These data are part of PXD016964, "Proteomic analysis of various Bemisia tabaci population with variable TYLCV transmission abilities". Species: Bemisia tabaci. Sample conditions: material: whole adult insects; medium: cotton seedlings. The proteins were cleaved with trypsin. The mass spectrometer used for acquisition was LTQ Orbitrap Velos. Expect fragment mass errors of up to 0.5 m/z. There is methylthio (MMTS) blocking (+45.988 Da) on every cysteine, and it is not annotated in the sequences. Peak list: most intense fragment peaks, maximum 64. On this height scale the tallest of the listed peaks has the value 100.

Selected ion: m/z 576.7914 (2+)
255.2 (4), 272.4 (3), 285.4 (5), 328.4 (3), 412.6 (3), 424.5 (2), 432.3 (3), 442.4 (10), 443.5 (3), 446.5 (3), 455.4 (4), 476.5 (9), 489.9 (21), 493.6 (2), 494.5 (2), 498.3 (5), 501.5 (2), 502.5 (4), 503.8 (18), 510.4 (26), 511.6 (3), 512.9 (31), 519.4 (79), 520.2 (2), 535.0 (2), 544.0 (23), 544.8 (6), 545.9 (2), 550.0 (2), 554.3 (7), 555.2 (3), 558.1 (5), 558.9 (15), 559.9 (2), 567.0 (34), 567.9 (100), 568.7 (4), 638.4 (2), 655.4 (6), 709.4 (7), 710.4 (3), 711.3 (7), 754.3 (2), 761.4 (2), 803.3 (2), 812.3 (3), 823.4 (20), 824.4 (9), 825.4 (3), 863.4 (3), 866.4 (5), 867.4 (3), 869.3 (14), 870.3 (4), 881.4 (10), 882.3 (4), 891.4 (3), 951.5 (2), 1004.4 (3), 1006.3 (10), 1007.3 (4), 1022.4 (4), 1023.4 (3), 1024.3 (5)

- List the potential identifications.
  DRPEGGVTGHK
Certainty: 0.99

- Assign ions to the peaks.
    442.4 y4
  655.4 y7
  881.4 y9
  519.4 y10++
  498.3 b4
  711.3 b7
  812.3 b8
  869.3 b9
  1006.3 b10
  503.8 b10++
  863.4 y9-H2O
  510.4 y10-H2O++
  255.2 b2-NH3
  567.9 precursor-H2O++
  443.5 y4 isotope
  870.3 b9 isotope
  882.3 y9 isotope
  1007.3 b10 isotope

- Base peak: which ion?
  The identity of the m/z 567.9 peak is precursor-H2O++: the whole peptide after loss of water.

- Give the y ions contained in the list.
  y4, y7, y9 and y10.

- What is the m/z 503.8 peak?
  m/z 503.8 is identified as b10++, representing the first 10 residues (DRPEGGVTGH), charge 2+.